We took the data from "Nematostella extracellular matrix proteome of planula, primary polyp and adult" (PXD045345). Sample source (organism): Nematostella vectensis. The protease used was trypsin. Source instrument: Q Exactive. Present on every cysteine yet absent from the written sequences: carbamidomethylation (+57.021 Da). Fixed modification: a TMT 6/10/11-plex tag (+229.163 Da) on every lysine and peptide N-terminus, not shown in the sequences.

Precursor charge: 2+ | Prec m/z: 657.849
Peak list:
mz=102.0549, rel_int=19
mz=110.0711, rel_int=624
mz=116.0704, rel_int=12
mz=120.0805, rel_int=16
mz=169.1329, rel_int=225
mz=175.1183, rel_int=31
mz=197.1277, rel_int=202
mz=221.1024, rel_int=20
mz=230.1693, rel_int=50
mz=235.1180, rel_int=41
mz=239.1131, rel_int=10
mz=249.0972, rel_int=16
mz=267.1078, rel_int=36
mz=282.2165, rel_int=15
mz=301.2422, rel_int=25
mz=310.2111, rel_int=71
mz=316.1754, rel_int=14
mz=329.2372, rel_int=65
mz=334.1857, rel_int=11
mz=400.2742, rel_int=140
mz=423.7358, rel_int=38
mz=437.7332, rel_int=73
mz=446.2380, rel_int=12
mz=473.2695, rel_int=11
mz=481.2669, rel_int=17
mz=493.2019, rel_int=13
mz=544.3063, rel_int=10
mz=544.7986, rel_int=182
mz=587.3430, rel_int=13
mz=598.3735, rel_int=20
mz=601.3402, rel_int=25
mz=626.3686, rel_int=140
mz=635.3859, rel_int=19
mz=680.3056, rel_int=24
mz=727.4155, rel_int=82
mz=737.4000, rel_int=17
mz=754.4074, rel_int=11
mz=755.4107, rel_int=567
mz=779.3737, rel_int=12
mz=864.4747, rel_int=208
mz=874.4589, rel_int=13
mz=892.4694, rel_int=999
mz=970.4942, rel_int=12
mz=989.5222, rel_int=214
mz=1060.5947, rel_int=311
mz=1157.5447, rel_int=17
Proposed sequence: DYGDVFTLR - strong, 90%
Modified residues: only the fixed ones | Molecular formula: C57[13C]4H92N13[15N]O18 | Calculated mass: 1313.6819 Da | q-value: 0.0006 | Protein: Steroid 21-hydroxylase (NEMVEDRAFT_v1g164939, A7S0I4) | Protein positions: 38-46 | Precursor neutral mass: 1313.683 Da | Residues the ladder does not order: Y2-D4, F6-L8
Annotation:
mz,ion
120.0805,imm. F
175.1183,y1
230.1693,cleaved tag
635.3859,y5
680.3056,b4
779.3737,b5
970.4942,y8